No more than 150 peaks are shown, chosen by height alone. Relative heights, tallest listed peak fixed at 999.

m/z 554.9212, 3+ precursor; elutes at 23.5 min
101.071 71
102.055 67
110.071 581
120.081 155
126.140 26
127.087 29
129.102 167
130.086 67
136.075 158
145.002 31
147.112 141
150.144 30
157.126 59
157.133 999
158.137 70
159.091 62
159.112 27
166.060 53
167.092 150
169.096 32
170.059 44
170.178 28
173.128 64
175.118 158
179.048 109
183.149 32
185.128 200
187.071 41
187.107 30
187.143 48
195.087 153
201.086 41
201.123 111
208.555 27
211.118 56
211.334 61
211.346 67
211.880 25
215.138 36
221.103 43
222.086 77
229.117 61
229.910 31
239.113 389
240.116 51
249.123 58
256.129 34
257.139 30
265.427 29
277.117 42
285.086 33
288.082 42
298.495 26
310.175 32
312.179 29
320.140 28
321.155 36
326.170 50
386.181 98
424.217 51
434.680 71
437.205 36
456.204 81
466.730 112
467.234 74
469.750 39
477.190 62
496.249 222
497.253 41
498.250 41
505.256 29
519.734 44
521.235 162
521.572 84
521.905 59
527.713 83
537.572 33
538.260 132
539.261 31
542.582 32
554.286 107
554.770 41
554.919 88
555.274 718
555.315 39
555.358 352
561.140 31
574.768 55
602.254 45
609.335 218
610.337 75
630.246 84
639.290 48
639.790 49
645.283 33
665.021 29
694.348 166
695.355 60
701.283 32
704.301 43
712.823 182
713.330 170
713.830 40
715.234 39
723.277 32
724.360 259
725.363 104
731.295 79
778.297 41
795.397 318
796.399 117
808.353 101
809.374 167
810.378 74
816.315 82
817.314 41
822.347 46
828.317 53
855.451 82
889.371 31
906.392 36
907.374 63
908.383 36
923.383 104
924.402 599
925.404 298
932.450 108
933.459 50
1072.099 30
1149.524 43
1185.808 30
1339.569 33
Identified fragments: Imm-E at 102.055, Imm-H at 110.071, Imm-F at 120.081, Imm-Y at 136.075, y1 at 175.118, a2 at 211.118, b2-H2O at 221.103, b2 at 239.113, b2 isotope at 240.116, y2-NH3 at 321.155, b3 at 386.181, b7++ at 434.680, y8++ at 466.730, y8++ isotope at 467.234, y4 at 496.249, y4 isotope at 497.253, y13+++ at 521.235, y13+++ isotope at 521.572, y13+++ 2nd isotope at 521.905, b9++ at 527.713, p+++ at 554.919, y10++ at 574.768, b5 at 602.254, y5 at 609.335, y5 isotope at 610.337, y11++ at 639.290, y11++ isotope at 639.790, y12++ at 712.823, y12++ isotope at 713.330, y12++ 2nd isotope at 713.830, y6 at 724.360, y6 isotope at 725.363, b6 at 731.295, y7 at 795.397, y7 isotope at 796.399, y8 at 932.450, y8 isotope at 933.459
Proposed sequence: THFESEHADIGTYR 99%
PTMs: none
Precursor mass error: -1.0 ppm
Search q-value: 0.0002
Measured neutral mass: 1661.742 Da
Order taken from the database: G11-Y13

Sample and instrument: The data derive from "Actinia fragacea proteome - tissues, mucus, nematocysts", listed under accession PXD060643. Taxon: Actinia fragacea. Sample conditions: material: nematocysts; extract: SDT buffer protein extract, trypsin digest. For digestion, trypsin was used. Acquired on Q Exactive HF.